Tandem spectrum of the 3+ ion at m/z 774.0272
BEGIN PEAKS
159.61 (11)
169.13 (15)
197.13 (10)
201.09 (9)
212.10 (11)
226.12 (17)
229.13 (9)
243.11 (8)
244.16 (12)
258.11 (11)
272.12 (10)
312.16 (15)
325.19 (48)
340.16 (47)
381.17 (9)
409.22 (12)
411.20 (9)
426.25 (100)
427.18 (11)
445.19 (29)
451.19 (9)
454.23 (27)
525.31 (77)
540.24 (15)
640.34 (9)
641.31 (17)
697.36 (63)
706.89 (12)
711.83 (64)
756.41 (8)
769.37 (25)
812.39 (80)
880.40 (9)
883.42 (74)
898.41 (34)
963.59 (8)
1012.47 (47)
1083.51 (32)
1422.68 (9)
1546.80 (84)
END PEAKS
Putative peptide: ESLDPVQEPGGQAEADGDVPGPR
Probability correct: 0.99
Close rivals: -
Monoisotopic mass: 2319.0615 Da | Source protein: Cell growth regulator with EF hand domain protein 1 (CGREF1, Q99674) | Species: Homo sapiens | Neutral mass: 2319.060 Da | Residues whose order the peaks leave open: E1-D4, P5-V6, P9-Q12, P20-R23
Assigned peaks:
BEGIN PEAKS
159.61 (11) none
169.13 (15) int. PV-CO
197.13 (10) int. PV
201.09 (9) int. AE
212.10 (11) int. PGG
226.12 (17) none
229.13 (9) none
243.11 (8) int. GGQ
244.16 (12) none
258.11 (11) int. QE
272.12 (10) int. AEA
312.16 (15) b3-H2O
325.19 (48) int. PVQ
340.16 (47) int. PGGQ
381.17 (9) none
409.22 (12) y4-NH3
411.20 (9) int. PGGQA
426.25 (100) y4
427.18 (11) b4-H2O
445.19 (29) b4
451.19 (9) none
454.23 (27) int. PVQE
525.31 (77) y5
540.24 (15) int. PGGQAE
640.34 (9) y6
641.31 (17) b6
697.36 (63) y7
706.89 (12) none
711.83 (64) y15(2+)
756.41 (8) none
769.37 (25) b7
812.39 (80) y8
880.40 (9) b8-H2O
883.42 (74) y9
898.41 (34) b8
963.59 (8) none
1012.47 (47) y10
1083.51 (32) y11
1422.68 (9) y15
1546.80 (84) none
END PEAKS

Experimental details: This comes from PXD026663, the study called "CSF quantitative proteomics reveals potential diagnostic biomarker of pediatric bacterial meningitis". Species: Homo sapiens. The sample: material: cerebrospinal fluid. Digestion enzyme: trypsin. Acquisition was done on Q Exactive. Fragments with a clear isotope pattern were recalculated as singly charged ions.